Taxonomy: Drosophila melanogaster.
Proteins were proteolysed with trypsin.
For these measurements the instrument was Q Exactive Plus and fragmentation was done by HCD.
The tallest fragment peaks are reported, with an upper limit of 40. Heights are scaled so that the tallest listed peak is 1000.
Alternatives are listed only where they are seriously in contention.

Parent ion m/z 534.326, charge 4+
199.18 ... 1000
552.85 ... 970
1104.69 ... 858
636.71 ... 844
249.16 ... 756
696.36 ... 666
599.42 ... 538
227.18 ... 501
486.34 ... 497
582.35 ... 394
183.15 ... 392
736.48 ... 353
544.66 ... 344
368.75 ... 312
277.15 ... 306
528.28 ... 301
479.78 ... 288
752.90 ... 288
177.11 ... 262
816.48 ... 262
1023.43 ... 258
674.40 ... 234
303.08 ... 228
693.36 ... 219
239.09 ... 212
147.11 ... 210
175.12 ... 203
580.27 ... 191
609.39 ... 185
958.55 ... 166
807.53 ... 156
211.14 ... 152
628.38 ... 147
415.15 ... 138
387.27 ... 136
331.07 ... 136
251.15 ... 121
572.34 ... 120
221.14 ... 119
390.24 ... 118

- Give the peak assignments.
  175.12 y1 +R, 387.27 y3 +VL, 486.34 y4 +V, 599.42 y5 +L, 736.48 y6 +H, 368.75 y6++, 1104.69 y10, 552.85 y10++, 609.39 y11++ +I, 816.48 y15++, 544.66 y15+++, 582.35 y16+++ +L, 636.71 y17+++ +Y, 674.40 y18+++ +L, 227.18 b2 +IL, 390.24 b3 +Y, 199.18 a2, 183.15 int. IP-CO, 211.14 int. IP, 249.16 int. LY-CO, 251.15 int. HL, 277.15 int. LY

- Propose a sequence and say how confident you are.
  ILYLGDNKIPSLAHLVVLR, high

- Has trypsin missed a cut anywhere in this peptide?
  1: after K8.